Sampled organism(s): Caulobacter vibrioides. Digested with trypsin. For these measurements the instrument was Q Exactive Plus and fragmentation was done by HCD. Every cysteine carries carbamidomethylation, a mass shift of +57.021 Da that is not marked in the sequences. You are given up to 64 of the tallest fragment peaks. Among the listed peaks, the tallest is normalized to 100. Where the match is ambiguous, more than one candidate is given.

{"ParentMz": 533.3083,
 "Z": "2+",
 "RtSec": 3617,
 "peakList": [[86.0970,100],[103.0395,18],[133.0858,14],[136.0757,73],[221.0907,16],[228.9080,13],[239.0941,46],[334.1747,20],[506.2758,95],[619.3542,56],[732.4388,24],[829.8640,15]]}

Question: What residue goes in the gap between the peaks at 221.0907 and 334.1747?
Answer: Gap: 113.0840 | Match: leucine or isoleucine (L/I) | Residue mass: 113.0841

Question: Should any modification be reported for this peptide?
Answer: No.

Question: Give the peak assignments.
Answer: 506.28 (y4), 619.35 (y5 +L), 732.44 (y6 +L), 221.09 (b2 +YG), 334.17 (b3 +L), 86.10 (L/I immonium), 136.08 (Y immonium)

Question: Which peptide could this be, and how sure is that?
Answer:
* YGLLLPFSR [99%]

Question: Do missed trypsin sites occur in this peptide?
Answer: It has none.